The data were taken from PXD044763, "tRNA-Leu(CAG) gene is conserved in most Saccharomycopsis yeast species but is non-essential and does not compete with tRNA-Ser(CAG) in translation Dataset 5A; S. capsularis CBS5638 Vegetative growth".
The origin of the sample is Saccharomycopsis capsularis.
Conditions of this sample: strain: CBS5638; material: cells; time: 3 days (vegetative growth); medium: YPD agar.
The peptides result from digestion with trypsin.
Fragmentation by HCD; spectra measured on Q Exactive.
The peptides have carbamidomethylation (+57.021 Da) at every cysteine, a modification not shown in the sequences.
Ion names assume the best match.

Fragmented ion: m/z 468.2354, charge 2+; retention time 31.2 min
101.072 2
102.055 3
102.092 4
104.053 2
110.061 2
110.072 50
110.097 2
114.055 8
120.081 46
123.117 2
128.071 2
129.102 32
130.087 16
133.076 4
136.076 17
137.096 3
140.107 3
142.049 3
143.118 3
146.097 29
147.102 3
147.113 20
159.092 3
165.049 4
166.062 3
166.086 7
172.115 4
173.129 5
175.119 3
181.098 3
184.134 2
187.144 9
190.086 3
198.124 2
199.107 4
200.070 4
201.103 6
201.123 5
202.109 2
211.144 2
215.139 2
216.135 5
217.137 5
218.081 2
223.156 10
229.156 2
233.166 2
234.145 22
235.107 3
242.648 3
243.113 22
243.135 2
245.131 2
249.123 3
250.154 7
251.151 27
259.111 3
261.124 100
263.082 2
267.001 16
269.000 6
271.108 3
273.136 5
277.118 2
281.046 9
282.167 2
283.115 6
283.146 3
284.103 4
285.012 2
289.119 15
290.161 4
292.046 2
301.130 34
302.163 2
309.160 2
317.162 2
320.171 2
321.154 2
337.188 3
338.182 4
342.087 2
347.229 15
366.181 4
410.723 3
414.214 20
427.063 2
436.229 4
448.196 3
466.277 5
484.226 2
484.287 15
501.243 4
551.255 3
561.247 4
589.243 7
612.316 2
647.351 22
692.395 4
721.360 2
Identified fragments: [(110.07, "immonium H"), (114.06, "a1"), (120.08, "immonium F"), (129.10, "y1-H2O"), (130.09, "y1-NH3"), (136.08, "immonium Y"), (142.05, "b1"), (147.11, "y1"), (173.13, "int(LS-CO)"), (201.12, "int(LS)"), (216.14, "y2-H2O"), (223.16, "int(HL-CO)"), (234.15, "y2"), (242.65, "y4++"), (251.15, "int(HL)"), (261.12, "a2"), (271.11, "b2-H2O"), (273.14, "int(YH-CO)"), (289.12, "b2"), (301.13, "int(YH)"), (320.17, "int(HLS-H2O)"), (338.18, "int(HLS)"), (347.23, "y3"), (414.21, "int(YHL)"), (448.20, "int(FYH)"), (466.28, "y4-H2O"), (484.29, "y4"), (501.24, "int(YHLS)"), (561.25, "a4"), (589.24, "b4"), (647.35, "y5")]
Putative peptide: (+26)-DFYHLSK
Estimated confidence: fair, 80%